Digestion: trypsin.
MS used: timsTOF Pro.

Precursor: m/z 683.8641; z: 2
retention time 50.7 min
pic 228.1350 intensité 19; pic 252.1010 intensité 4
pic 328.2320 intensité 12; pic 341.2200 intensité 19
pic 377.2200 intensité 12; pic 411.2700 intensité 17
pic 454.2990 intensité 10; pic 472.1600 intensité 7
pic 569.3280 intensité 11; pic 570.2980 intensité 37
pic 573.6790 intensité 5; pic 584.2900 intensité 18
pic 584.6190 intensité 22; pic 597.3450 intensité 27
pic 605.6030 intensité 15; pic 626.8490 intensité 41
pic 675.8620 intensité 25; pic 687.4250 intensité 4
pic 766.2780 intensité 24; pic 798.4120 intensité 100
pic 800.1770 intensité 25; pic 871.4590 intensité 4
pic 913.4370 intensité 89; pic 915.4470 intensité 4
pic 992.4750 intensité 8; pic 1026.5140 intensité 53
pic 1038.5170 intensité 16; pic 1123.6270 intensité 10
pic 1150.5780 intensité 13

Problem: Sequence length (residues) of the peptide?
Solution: It contains 12 residues.

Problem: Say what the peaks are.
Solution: {"798.4120": "y7", "913.4370": "y8", "1026.5140": "y9", "626.8490": "y11^2", "570.2980": "y10^2", "228.1350": "b2", "341.2200": "b3", "584.2900": "y5", "569.3280": "b5", "454.2990": "b4"}

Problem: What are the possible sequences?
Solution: NLLIDITGNTHR
Chance of being right: 0.99
Other candidates: none close

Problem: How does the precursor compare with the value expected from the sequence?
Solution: Calc. m/z 683.8755, error -16.7 ppm.

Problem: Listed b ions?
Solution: b2, b3, b4 and b5.